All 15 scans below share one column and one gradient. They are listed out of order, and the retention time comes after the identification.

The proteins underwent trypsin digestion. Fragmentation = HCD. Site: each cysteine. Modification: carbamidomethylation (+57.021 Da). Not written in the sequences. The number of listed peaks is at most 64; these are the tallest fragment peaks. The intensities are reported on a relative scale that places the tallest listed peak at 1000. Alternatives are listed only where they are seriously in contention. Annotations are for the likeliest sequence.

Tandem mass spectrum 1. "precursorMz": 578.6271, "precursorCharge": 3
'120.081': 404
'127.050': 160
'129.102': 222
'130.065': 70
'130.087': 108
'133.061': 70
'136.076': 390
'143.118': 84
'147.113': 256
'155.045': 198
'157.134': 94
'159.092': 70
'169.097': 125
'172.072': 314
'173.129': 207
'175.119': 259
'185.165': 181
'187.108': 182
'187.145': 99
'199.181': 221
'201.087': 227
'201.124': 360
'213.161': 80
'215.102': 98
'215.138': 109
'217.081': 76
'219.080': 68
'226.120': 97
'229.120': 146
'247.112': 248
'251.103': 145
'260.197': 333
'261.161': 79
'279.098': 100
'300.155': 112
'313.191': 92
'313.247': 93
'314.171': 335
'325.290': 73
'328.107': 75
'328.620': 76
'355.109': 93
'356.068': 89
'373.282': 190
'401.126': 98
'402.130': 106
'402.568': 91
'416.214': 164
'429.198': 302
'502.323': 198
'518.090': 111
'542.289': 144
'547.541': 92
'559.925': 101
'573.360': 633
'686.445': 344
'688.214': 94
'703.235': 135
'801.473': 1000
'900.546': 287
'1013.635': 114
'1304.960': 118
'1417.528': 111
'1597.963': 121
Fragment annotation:
y1 147.113
y2 260.197
y3 373.282
y3 2+ 187.145
y4 502.323
y5 573.360
y6 686.445
y7 801.473
y8 900.546
b2 172.072
y1-H2O 129.102
y1-NH3 130.087
b2-NH3 155.045
b7-H2O 703.235
int DLA 300.155
int LAE 314.171
int DLAE 429.198
Peptide call: GNMDDTSLVDLAELLK [0.99]
RT: 83.2 min

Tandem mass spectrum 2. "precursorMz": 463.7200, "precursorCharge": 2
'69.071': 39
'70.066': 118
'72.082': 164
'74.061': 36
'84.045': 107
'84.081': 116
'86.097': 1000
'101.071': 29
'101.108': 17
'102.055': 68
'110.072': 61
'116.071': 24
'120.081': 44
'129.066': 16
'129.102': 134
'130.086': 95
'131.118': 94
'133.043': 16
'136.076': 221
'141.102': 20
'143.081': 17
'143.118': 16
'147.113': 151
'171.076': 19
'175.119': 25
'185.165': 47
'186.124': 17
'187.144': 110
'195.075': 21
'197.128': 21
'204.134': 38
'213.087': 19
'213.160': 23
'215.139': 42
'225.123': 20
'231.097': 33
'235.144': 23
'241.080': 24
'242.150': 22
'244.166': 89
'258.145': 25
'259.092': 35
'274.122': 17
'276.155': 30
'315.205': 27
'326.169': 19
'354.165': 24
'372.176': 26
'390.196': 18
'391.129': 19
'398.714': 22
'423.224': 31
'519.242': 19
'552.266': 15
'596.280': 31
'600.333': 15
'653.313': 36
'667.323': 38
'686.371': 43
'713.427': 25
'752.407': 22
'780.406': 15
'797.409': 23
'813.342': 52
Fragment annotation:
y1 147.113
y2 276.155
y3 423.224
y4 552.266
y5 653.313
y6 813.342
b2 274.122
y1-H2O 129.102
y1-NH3 130.086
y2-H2O 258.145
int CTE 391.129
immonium T 74.061
immonium E-H2O 84.045
immonium K-NH3 84.081
immonium L/I 86.097
immonium K 101.108
immonium E 102.055
immonium F 120.081
immonium C(cam) 133.043
Peptide call: ICTEFEK [0.99]
RT: 20.1 min

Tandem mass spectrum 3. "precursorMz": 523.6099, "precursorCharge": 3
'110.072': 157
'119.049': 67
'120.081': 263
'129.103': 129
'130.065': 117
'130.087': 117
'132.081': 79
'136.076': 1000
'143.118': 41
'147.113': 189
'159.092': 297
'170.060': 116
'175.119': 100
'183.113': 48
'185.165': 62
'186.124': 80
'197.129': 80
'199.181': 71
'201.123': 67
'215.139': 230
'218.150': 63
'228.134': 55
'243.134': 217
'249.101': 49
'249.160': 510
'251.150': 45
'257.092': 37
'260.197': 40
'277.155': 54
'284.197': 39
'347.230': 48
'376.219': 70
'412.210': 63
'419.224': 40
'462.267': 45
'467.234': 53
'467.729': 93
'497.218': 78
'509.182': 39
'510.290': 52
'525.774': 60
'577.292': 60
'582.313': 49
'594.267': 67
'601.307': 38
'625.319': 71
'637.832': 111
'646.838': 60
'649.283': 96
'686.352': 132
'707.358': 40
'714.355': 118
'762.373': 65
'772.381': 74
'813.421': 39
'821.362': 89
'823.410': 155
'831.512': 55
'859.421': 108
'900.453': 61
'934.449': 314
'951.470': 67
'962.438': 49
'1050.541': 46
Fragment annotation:
y1 147.113
y2 218.150
y4 376.219
y6 686.352
y7 823.410
y7 2+ 412.210
y8 951.470
y9 1050.541
y9 2+ 525.774
y10 2+ 582.313
y11 2+ 646.838
b2 277.155
y1-H2O 129.103
y1-NH3 130.087
y2-NH3 201.123
y8-NH3 934.449
y8-H2O 2+ 467.234
y8-NH3 2+ 467.729
y11-H2O 2+ 637.832
a2 249.160
int IE-CO 215.139
int VQ 228.134
int IE 243.134
immonium H 110.072
immonium F 120.081
immonium Y 136.076
Peptide call: YIELVQHYFGTAK [0.99]
RT: 52.6 min

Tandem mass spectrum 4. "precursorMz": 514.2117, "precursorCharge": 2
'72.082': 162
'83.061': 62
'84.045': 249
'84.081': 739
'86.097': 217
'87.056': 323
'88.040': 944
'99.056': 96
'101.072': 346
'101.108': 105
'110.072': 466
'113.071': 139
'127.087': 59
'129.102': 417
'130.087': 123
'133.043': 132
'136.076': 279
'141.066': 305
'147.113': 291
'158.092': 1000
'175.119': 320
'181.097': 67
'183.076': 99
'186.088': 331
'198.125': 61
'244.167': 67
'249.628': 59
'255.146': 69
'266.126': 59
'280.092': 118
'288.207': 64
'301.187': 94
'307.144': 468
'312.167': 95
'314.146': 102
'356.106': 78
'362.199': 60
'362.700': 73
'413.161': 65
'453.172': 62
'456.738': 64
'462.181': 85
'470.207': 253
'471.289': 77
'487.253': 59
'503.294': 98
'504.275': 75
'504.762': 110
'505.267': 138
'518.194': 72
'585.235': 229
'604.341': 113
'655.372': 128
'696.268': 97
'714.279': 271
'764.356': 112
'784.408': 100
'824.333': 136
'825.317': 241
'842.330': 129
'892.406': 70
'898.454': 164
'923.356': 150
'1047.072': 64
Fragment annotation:
y1 147.113
y2 307.144
y3 470.207
y4 585.235
y5 714.279
y6 842.330
b2 186.088
b3 314.146
y1-H2O 129.102
y1-NH3 130.087
y5-H2O 696.268
y6-H2O 824.333
y6-NH3 825.317
y6-NH3 2+ 413.161
a1 87.056
a2 158.092
immonium E-H2O 84.045
immonium K-NH3 84.081
immonium D 88.040
immonium Q 101.072
immonium K 101.108
immonium C(cam) 133.043
immonium Y 136.076
Peptide call: NAQEDYCK [0.99]
RT: 8.6 min

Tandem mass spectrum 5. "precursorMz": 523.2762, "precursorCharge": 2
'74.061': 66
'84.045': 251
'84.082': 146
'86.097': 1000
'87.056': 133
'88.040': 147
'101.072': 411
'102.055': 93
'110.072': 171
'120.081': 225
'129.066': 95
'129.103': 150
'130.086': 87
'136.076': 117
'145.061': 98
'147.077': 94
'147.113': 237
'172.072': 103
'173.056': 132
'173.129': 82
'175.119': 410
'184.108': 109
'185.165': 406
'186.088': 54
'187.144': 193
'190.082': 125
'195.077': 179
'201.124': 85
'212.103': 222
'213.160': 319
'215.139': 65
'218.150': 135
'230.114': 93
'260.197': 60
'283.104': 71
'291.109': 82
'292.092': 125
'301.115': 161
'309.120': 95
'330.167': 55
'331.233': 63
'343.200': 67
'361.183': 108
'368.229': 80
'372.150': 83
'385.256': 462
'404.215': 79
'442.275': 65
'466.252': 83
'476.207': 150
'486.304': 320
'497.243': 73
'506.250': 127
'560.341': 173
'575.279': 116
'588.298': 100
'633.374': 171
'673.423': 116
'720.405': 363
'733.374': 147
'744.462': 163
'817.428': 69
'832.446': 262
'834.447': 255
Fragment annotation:
y1 175.119
y3 385.256
y4 486.304
y5 633.374
y6 720.405
y7 834.447
y8 2+ 466.252
b2 212.103
y3-NH3 368.229
y7-NH3 817.428
b2-NH3 195.077
b3-NH3 309.120
a1 87.056
a2 184.108
immonium T 74.061
immonium L/I 86.097
immonium F 120.081
Peptide call: NPNSFTPIR [0.99]
RT: 25.3 min

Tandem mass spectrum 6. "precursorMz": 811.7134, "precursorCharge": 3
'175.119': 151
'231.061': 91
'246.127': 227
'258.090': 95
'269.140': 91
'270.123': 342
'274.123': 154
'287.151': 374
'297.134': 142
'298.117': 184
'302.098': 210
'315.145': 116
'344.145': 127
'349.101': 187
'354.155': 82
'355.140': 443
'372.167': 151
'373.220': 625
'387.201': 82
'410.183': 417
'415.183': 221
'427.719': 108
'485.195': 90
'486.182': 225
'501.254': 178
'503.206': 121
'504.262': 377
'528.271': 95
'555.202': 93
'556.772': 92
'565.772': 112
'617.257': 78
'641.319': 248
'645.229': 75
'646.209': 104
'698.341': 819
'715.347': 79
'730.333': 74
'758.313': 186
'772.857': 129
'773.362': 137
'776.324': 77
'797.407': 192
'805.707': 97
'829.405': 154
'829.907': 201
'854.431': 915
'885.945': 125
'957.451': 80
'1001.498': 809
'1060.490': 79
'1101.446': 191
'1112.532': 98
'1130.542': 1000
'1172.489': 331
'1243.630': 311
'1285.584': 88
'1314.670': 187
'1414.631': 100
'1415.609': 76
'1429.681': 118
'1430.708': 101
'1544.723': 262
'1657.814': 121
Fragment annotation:
y1 175.119
y3 373.220
y4 504.262
y5 641.319
y6 698.341
y7 797.407
y8 854.431
y8 2+ 427.719
y9 1001.498
y9 2+ 501.254
y10 1130.542
y10 2+ 565.772
y11 1243.630
y12 1314.670
y13 1429.681
y13 2+ 715.347
y14 1544.723
y14 2+ 772.857
y15 1657.814
y15 2+ 829.405
y16 2+ 885.945
b2 315.145
b3 372.167
b4 503.206
b6 776.324
y10-H2O 1112.532
y10-H2O 2+ 556.772
y17-NH3 2+ 957.451
b2-H2O 297.134
b2-NH3 298.117
b3-H2O 354.155
b3-NH3 355.140
b4-H2O 485.195
b4-NH3 486.182
b5-H2O 645.229
b5-NH3 646.209
b6-H2O 758.313
b9-H2O 1101.446
b10-H2O 1172.489
b11-H2O 1285.584
b12-H2O 1414.631
b12-NH3 1415.609
a2 287.151
parent-H2O 3+ 805.707
int DD 231.061
int CL-CO 246.127
int CL 274.123
int DDA 302.098
int LDD 344.145
int GMC 349.101
int LDDA 415.183
y14 2+ isotope 773.362
y15 2+ isotope 829.907
Peptide call: QWGMCLLDDAIEFGVGHMPTR [0.99]
RT: 92.8 min

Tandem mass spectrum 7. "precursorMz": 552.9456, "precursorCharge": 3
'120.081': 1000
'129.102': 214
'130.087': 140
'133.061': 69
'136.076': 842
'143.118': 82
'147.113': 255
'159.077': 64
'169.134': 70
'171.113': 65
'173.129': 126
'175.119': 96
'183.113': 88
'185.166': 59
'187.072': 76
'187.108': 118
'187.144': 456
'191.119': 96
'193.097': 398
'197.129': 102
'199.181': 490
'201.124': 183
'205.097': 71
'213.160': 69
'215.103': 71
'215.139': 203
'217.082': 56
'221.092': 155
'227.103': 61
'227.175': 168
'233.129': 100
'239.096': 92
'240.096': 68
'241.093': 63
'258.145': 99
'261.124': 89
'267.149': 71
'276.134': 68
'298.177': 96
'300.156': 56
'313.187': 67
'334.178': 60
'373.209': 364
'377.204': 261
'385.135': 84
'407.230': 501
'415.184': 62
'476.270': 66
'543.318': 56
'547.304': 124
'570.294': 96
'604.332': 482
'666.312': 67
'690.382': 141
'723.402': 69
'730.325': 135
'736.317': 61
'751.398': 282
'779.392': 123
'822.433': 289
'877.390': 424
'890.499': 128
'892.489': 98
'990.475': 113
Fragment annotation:
y1 147.113
y3 377.204
y4 476.270
y5 547.304
y6 604.332
y7 751.398
y8 822.433
b2 221.092
b3 334.178
b7 736.317
y1-H2O 129.102
y1-NH3 130.087
y2-H2O 258.145
a2 193.097
int LG-CO 143.118
int GE-CO 159.077
int LG 171.113
int TV-CO 173.129
int TV-H2O 183.113
int GE 187.072
int TV 201.124
int FG 205.097
int DT 217.082
int AFG 276.134
int LGE 300.156
int LGED 415.184
immonium F 120.081
immonium Y 136.076
Peptide call: GYLGEDTVAFGAVTEK [0.99]
Looks chimeric with: TLTVFGIPEK (2+), giving b2 215.139, y3 373.209, y5 543.318, y6 690.382, y8 890.499
RT: 51.8 min

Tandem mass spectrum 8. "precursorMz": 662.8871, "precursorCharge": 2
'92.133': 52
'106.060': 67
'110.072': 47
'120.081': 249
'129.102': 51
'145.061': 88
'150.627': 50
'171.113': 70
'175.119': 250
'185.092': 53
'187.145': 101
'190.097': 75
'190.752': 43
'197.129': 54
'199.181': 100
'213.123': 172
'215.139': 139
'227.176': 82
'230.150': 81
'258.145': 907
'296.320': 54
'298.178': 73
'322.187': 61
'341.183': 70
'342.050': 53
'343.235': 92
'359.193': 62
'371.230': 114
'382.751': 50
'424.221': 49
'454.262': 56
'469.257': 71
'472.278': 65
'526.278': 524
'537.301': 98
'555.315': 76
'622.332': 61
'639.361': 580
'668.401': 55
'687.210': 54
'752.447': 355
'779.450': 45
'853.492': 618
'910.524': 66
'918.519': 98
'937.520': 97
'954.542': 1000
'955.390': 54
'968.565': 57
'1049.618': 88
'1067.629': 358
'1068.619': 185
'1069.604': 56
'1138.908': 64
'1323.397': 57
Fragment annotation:
y1 175.119
y2 322.187
y3 469.257
y4 526.278
y5 639.361
y6 752.447
y7 853.492
y8 954.542
y9 1067.629
b2 145.061
b3 258.145
b4 371.230
b5 472.278
y5-NH3 622.332
y8-NH3 937.520
y9-H2O 1049.618
b5-H2O 454.262
b6-H2O 555.315
b7-H2O 668.401
a3 230.150
a4 343.235
int GL 171.113
int LT-CO 187.145
int LT-H2O 197.129
int LL-CO 199.181
int LT 215.139
int LL 227.176
immonium F 120.081
Peptide call: SGLLTTILGFFR [0.99]
RT: 100.5 min

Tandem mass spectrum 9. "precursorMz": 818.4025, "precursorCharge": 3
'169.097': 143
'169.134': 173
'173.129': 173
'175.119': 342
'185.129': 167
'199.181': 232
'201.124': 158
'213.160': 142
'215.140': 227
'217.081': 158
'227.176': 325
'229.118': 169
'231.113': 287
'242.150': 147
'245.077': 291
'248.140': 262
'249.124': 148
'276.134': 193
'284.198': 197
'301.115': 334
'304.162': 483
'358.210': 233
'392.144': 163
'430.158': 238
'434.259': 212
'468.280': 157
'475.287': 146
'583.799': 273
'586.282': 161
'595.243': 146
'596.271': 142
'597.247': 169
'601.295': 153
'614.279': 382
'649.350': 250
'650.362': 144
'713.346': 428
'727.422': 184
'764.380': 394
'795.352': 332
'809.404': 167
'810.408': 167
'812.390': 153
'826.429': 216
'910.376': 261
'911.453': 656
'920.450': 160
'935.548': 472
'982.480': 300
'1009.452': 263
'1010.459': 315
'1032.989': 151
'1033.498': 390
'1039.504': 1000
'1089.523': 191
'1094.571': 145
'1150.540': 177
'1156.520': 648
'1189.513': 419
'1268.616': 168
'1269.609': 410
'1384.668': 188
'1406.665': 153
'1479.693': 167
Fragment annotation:
y4 434.259
y6 649.350
y7 764.380
y8 911.453
y9 982.480
y10 1039.504
y12 1268.616
y17 2+ 920.450
b3 301.115
b4 430.158
b6 614.279
b7 713.346
b8 826.429
y11-NH3 1150.540
b6-H2O 596.271
b6-NH3 597.247
b8-NH3 809.404
b12-NH3 1269.609
a6 586.282
parent-H2O 3+ 812.390
int GAF 276.134
int IAV 284.198
b8-NH3 isotope 810.408
Peptide call: NGEEIAVLLMDTQGAFDSQSTVK [0.99]
RT: 80.7 min

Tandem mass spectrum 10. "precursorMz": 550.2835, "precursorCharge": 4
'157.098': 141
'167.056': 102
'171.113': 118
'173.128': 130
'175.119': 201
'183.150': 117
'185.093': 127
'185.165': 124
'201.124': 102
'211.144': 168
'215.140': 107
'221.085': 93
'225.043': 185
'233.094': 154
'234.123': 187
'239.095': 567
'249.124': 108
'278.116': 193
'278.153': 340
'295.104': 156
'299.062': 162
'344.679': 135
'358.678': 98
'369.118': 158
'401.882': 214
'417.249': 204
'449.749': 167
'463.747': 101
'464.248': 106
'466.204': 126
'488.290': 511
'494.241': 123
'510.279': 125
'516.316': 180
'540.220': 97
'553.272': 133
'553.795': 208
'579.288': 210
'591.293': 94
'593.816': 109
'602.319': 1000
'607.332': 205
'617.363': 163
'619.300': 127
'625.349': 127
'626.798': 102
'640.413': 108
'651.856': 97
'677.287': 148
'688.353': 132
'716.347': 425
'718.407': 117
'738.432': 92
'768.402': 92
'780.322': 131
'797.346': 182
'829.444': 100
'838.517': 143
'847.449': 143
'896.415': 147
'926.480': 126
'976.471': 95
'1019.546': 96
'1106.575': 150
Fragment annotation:
y2 278.153
y4 488.290
y5 625.349
y6 738.432
y9 1019.546
y9 2+ 510.279
y10 1106.575
y10 2+ 553.795
y11 2+ 602.319
y11 3+ 401.882
y12 2+ 651.856
b2 278.116
b7 797.346
b8 896.415
b7-NH3 780.322
int PSSGH 466.204
int PSSGHL 579.288
Peptide call: YNFDSLGVVPSSGHLHPLMK [0.99]
RT: 53.1 min

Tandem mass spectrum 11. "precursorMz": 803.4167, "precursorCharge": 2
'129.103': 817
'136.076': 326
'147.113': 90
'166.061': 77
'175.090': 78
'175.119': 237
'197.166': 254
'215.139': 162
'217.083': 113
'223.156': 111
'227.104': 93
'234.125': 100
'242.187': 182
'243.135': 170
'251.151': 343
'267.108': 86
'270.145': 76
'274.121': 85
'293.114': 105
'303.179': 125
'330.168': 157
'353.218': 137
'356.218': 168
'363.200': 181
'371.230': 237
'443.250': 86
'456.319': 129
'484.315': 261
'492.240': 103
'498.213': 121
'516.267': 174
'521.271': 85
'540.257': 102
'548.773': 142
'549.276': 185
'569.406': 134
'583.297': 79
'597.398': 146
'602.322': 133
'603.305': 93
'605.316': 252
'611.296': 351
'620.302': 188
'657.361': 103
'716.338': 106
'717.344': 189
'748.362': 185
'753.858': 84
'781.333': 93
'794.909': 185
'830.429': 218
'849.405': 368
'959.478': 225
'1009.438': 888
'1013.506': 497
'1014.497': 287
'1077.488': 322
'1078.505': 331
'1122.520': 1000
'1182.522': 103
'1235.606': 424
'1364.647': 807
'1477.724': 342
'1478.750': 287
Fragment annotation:
y1 175.119
y3 363.200
y4 492.240
y5 620.302
y6 748.362
y7 849.405
y8 1009.438
y9 1122.520
y10 1235.606
y11 1364.647
y12 1477.724
b2 242.187
b3 371.230
b4 484.315
b5 597.398
b3-H2O 353.218
a4 456.319
a5 569.406
parent-NH3 2+ 794.909
int LE-CO 215.139
int ES 217.083
int LE 243.135
int LC 274.121
int LEI 356.218
Peptide call: KLEILCTQQESTR [0.99]
RT: 27.3 min

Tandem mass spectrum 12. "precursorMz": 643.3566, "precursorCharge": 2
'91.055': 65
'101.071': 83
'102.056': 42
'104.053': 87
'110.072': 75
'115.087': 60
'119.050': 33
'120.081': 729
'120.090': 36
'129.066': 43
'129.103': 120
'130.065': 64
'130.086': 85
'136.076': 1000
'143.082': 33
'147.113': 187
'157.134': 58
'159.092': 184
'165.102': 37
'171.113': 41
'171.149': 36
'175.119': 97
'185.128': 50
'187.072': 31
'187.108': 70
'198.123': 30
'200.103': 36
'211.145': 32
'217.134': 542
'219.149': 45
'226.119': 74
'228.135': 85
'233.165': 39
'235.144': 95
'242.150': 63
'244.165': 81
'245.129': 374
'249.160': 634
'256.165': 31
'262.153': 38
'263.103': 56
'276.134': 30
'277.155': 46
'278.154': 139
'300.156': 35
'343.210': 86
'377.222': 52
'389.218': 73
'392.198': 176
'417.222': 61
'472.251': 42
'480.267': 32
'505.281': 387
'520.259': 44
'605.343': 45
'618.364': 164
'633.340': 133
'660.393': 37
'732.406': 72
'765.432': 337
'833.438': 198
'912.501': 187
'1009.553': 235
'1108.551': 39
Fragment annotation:
y1 147.113
y2 278.154
y3 377.222
y5 505.281
y6 618.364
y7 765.432
y8 912.501
y9 1009.553
b2 277.155
y1-H2O 129.103
y1-NH3 130.086
a2 249.160
int GA-CO 101.071
int GA 129.066
int LG 171.113
int IP 211.145
int PF-CO 217.134
int GAV 228.135
int LGA 242.150
int PF 245.129
int FLGA 389.218
int PFF 392.198
int PFFLGA 633.340
immonium M 104.053
immonium F 120.081
immonium Y 136.076
Peptide call: YIPFFLGAVMK [0.99]
RT: 77.8 min

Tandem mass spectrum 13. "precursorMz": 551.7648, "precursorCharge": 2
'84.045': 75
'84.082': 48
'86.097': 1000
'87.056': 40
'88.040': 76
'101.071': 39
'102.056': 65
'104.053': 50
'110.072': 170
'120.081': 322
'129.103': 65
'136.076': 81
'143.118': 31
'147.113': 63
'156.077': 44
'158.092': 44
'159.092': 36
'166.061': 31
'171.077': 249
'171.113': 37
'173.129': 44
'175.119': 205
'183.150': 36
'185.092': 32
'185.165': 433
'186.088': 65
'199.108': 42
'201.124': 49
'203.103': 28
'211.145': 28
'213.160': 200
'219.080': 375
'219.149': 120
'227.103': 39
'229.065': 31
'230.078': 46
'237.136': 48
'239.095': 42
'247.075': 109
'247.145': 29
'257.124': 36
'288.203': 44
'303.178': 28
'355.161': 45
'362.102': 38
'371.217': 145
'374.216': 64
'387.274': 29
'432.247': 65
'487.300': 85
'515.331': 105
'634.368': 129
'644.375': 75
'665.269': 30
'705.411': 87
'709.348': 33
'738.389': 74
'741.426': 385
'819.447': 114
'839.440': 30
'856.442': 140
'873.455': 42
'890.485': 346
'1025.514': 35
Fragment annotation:
y1 175.119
y2 288.203
y3 387.274
y4 515.331
y5 644.375
y6 741.426
y6 2+ 371.217
b2 247.075
b3 362.102
y1-NH3 158.092
b2-H2O 229.065
a1 88.040
a2 219.080
int PE-CO 199.108
int PE 227.103
int PEQ 355.161
immonium E-H2O 84.045
immonium L/I 86.097
immonium Q 101.071
immonium E 102.056
immonium M 104.053
Peptide call: DMDPEQVLR [0.99]
Looks chimeric with: LVANAFLAQR (2+), giving b2 213.160, y2 303.178, y3 374.216, y4 487.300, y5 634.368, y7 819.447, y8 890.485
RT: 40.4 min

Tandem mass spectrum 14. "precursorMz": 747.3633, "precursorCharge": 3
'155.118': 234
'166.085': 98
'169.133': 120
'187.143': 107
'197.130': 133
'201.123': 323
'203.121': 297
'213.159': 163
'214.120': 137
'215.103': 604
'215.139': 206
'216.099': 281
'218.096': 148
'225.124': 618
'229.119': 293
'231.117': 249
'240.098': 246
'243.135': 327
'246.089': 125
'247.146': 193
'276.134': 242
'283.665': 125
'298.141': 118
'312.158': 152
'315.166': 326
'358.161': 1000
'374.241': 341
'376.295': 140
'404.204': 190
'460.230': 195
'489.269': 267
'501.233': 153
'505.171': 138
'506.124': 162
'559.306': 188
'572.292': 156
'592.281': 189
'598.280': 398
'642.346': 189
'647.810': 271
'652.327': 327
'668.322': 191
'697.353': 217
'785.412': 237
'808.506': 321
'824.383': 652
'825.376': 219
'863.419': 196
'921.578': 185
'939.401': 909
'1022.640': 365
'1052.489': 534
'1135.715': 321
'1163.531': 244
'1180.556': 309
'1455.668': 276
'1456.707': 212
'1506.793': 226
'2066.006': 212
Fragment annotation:
y3 374.241
y4 489.269
y5 652.327
y7 824.383
y8 939.401
y9 1052.489
y10 1180.556
y12 1455.668
b2 243.135
b3 358.161
b5 572.292
b7 785.412
y10-NH3 1163.531
b2-H2O 225.124
b6-H2O 668.322
b13-NH3 1456.707
a2 215.139
int DL-CO 201.123
int NV 214.120
int VD 215.103
int TN 216.099
int DL 229.119
int VF 247.146
int FQ 276.134
int TNV 315.166
Peptide call: [Acetyl]-TVDLTNVFQQIDGDYDNLK [0.99]
RT: 91.2 min

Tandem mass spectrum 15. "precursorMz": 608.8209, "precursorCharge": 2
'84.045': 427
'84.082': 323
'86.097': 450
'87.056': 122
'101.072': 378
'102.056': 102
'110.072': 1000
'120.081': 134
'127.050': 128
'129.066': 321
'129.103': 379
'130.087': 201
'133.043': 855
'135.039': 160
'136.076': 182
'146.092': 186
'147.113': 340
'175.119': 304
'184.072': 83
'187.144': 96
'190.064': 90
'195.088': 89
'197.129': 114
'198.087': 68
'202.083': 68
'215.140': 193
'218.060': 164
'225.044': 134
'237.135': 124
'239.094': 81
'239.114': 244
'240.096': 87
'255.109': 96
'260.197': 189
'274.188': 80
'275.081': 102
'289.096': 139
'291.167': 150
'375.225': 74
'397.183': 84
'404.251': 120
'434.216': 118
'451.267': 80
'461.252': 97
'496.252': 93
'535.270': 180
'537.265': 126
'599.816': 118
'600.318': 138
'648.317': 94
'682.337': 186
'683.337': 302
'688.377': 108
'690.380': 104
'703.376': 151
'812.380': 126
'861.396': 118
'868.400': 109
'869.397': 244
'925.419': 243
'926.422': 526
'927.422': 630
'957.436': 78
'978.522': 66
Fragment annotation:
y1 147.113
y2 260.197
y3 375.225
y8 978.522
b2 239.114
b4 451.267
b8 957.436
y1-H2O 129.103
y1-NH3 130.087
parent-H2O 2+ 599.816
immonium K-NH3 84.082
immonium L/I 86.097
immonium N 87.056
immonium H 110.072
immonium Y 136.076
parent-H2O 2+ isotope 600.318
Peptide call: HTIVNNYDLK [0.99]
Looks chimeric with: AGCGGEFTCVR (2+), giving b2 129.066, y1 175.119, y2 274.188, b3 289.096, y3 434.216, y5 682.337, y7 868.400, y8 925.419
RT: 22.0 min